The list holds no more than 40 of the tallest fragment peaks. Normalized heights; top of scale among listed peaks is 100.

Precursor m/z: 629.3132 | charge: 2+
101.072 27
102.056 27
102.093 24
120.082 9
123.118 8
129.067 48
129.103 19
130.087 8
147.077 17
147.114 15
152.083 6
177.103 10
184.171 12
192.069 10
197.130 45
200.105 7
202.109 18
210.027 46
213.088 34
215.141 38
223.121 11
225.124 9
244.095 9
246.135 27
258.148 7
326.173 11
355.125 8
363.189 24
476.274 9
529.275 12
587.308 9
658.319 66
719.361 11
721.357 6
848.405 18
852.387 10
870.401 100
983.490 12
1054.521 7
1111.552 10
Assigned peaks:
- 102.056: imm. E
- 129.067: y2-H2O
- 147.077: y2
- 200.105: int. AGA
- 326.173: int. PDL
- 529.275: b5
- 658.319: b6
- 852.387: b8-H2O
- 870.401: b8
- 983.490: b9
- 1054.521: b10
- 1111.552: b11
Best hit: RAETAEPDLAGAG
Conf.: very strong
PTMs: none
Chemical formula: C51H84N16O21
Precursor mass error: +9.7 ppm
Intensity explained: 40%
Species: Mycolicibacterium smegmatis
Specificity: one end was not made by the enzyme

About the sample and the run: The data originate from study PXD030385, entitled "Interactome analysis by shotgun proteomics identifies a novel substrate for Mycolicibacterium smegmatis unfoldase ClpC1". Species of origin: Mycolicibacterium smegmatis MC2 155. The sample: strain: MC2155; treatment: anti-FLAG co-immunoprecipitation. For digestion, trypsin was used. Tandem mass spectra were obtained on Q Exactive.